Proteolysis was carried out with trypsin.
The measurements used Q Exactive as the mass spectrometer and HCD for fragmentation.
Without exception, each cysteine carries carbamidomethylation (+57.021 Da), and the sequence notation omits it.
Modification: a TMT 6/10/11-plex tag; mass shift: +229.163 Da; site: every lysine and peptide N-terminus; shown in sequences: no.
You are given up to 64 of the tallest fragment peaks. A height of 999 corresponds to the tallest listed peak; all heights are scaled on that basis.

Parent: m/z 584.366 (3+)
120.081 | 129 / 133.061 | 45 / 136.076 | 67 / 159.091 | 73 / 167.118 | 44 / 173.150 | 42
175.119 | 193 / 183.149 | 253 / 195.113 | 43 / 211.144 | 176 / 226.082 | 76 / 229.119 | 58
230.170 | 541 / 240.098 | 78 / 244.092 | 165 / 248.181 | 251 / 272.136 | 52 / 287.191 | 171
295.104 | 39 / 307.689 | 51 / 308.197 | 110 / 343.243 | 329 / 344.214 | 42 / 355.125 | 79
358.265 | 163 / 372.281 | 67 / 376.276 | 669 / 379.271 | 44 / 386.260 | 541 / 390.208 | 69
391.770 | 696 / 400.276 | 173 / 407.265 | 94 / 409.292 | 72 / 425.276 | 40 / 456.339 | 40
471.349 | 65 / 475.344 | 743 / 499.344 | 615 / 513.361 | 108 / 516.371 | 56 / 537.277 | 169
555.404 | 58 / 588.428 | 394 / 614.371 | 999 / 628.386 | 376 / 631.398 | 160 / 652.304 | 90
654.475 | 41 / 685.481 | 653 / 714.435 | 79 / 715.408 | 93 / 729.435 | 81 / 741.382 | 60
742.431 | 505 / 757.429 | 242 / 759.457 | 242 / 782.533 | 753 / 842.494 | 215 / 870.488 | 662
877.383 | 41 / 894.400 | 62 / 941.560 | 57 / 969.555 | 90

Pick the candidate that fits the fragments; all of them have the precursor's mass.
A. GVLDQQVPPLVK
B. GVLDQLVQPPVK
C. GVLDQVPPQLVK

A fits best.

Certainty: very strong
Fragment ions: 376.276 y1; 475.344 y2; 588.428 y3; 685.481 y4; 343.243 y4++; 782.533 y5; 391.770 y5++; 287.191 b1; 386.260 b2; 499.344 b3; 614.371 b4; 742.431 b5; 870.488 b6; 969.555 b7; 358.265 a2; 471.349 a3; 714.435 a5; 842.494 a6; 941.560 a7; 167.118 int. PP-CO; 183.149 int. PL-CO; 195.113 int. PP; 211.144 int. PL; 229.119 int. LD; 244.092 int. DQ; 308.197 int. PPL; 407.265 int. VPPL; 230.170 cleaved tag